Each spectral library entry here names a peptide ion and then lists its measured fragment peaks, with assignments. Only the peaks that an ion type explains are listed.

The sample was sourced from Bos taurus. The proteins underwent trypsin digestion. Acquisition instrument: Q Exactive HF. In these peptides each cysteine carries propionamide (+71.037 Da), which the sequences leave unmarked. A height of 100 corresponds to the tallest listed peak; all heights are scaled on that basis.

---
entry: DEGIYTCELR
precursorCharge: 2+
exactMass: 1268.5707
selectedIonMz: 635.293
ions:
- [136.076, 28, "imm. Y"]
- [175.120, 19, "y1"]
- [217.082, 26, "a2"]
- [245.076, 47, "b2"]
- [302.098, 69, "b3"]
- [591.284, 15, "y4"]
- [692.337, 27, "y5"]
- [855.402, 100, "y6"]
- [1025.520, 12, "y8"]
Confidence in the match: 0.99

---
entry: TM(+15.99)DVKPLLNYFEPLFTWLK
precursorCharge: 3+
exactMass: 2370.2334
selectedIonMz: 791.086
ions:
- [183.149, 22, "PL-CO internal"]
- [211.144, 19, "PL internal"]
- [227.174, 8, "LL internal"]
- [228.134, 13, "LN internal"]
- [249.091, 18, "b2"]
- [250.120, 7, "NY-CO internal"]
- [260.196, 9, "y2"]
- [277.118, 14, "FE internal"]
- [278.114, 9, "NY internal"]
- [283.144, 11, "YF-CO internal"]
- [311.137, 9, "YF internal"]
- [364.115, 16, "b3"]
- [435.190, 8, "a4"]
- [446.274, 13, "y3"]
- [452.767, 14, "y7²⁺"]
- [453.268, 15, "y7²⁺ iso1"]
- [459.259, 9, "PLFT internal"]
- [463.184, 14, "b4"]
- [506.261, 23, "b9-NH3²⁺"]
- [514.772, 15, "b9²⁺"]
- [547.318, 12, "y4"]
- [582.312, 12, "y9-NH3²⁺"]
- [587.794, 11, "b10-NH3²⁺"]
- [596.307, 10, "b10²⁺"]
- [596.812, 13, "b10²⁺ iso1"]
- [694.390, 25, "y5"]
- [801.415, 8, "b7"]
- [904.529, 100, "y7"]
- [914.492, 11, "b8"]
- [1028.551, 25, "b9"]
- [1033.562, 25, "y8"]
- [1180.638, 30, "y9"]
Confidence in the match: 0.99

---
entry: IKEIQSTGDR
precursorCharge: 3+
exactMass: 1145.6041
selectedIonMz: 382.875
ions:
- [84.045, 20, "imm. E-H2O"]
- [84.081, 26, "imm. K-NH3"]
- [86.097, 100, "imm. L/I"]
- [88.039, 4, "imm. D"]
- [101.071, 11, "imm. Q"]
- [102.055, 7, "imm. E"]
- [158.092, 4, "y1-NH3"]
- [175.119, 30, "y1"]
- [215.606, 3, "y4-H2O²⁺"]
- [242.187, 4, "b2"]
- [273.118, 3, "y2-NH3"]
- [290.146, 3, "y2"]
- [323.151, 3, "y6-H2O²⁺"]
- [343.233, 3, "a3"]
- [347.167, 26, "y3"]
- [353.220, 4, "b3-H2O"]
- [371.231, 9, "b3"]
- [448.215, 18, "y4"]
- [508.259, 4, "y9-H2O²⁺"]
- [508.758, 8, "y9-NH3²⁺"]
- [517.265, 6, "y9²⁺"]
- [535.247, 32, "y5"]
- [646.280, 4, "y6-NH3"]
Confidence in the match: 0.99

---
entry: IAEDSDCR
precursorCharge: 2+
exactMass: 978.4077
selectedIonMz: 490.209
ions:
- [84.044, 4, "imm. E-H2O"]
- [86.097, 100, "imm. L/I"]
- [102.055, 7, "imm. E"]
- [157.133, 34, "a2"]
- [158.092, 4, "y1-NH3"]
- [175.119, 47, "y1"]
- [183.077, 3, "AE-H2O internal"]
- [185.128, 29, "b2"]
- [201.087, 6, "AE internal"]
- [349.164, 29, "y2"]
- [551.225, 12, "y4"]
- [666.253, 13, "y5"]
- [795.285, 16, "y6"]
- [866.321, 15, "y7"]
Confidence in the match: 0.99